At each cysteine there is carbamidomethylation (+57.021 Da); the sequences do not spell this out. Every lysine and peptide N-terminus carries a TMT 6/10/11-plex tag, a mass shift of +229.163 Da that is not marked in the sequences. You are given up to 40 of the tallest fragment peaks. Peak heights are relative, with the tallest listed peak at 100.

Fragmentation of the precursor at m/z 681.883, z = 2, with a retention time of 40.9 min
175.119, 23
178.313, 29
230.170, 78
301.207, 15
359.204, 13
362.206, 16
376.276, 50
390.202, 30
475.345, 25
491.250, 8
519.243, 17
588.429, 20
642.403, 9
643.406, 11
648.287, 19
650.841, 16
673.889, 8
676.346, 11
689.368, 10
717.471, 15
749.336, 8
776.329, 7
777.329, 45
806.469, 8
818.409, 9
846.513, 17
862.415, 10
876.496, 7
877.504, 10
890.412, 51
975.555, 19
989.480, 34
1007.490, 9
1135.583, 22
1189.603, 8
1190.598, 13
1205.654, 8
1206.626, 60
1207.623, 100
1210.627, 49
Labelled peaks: 175.12 [y1], 301.21 [b1], 642.40 [b4], 876.50 [b6], 230.17 [intact tag]
Call: AIVEYAPSQR, probability 0.90
Mods: only the fixed ones
Chemical formula: C58[13C]4H100N15[15N]O18
Matched intensity: 14%
Backbone bonds with an ion: 4 of 9
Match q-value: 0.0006
Neutral mass: 1361.751 Da
Residues whose order the peaks leave open: I2-E4, Y5-A6, P7-Q9
Likely interfering peptide: CEEELVK (2+, m/z 682.88): 376.28 [y1], 475.35 [y2], 519.24 [b2], 588.43 [y3], 648.29 [b3], 717.47 [y4], 777.33 [b4], 846.51 [y5], 890.41 [b5], 975.56 [y6], 989.48 [b6]

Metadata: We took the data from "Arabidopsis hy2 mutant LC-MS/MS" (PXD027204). The specimen is from Arabidopsis thaliana. The study asks how the phytochromobilin synthase gene HY2 takes part in the salt stress response of Arabidopsis. Seedlings of wild type (Col-4) and the hy2 mutant were treated with 200 mM NaCl or water (mock) for 5 h. Proteins were compared by TMT6-labelled quantitative proteomics with peptide pre-fractionation. Conditions of this sample: strain: Col-4; material: seedlings; genotype: wild type; medium: half-strength Murashige and Skoog, 1% sucrose, agar; fraction: 5. The protein sample was treated with trypsin for digestion. MS/MS on Orbitrap Fusion Lumos, fragmentation by HCD.